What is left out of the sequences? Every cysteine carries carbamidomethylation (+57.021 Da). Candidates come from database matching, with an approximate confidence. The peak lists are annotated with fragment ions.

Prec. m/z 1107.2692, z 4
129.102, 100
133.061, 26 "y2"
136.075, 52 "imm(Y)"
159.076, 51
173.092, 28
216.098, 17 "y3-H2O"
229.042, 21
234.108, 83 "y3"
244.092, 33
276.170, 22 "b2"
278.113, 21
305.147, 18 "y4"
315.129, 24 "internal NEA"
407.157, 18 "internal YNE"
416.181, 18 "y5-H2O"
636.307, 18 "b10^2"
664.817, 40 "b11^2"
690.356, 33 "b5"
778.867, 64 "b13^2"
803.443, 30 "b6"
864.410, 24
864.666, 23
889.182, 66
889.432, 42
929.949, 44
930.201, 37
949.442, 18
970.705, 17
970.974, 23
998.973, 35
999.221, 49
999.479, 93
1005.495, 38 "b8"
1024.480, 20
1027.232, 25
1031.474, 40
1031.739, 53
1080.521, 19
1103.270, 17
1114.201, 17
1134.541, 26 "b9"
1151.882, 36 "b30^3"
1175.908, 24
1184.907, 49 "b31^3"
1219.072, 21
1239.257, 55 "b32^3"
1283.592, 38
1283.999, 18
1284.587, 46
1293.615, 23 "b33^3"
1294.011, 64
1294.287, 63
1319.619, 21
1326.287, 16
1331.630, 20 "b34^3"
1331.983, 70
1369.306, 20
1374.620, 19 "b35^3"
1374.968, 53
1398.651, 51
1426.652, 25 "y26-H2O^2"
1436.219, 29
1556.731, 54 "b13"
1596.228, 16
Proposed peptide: KFWEVISDEHGIDPTGTYHGDSDLQLERINVYYNEATGG, probability 90%
Molecular formula: C196H285N51O67
Mass error: +0.3 ppm
Intensity explained: 36%
Bonds covered: 16 of 38
Measured neutral mass: 4425.048 Da
Order not shown by the fragments: K1-F2, W3-V5, S7-D8, I12-D13, P14-N30

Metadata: Sample from Homo sapiens. Peptides were produced with Lys-N as the protease. Fragmentation was carried out by HCD, with Orbitrap Eclipse as the instrument.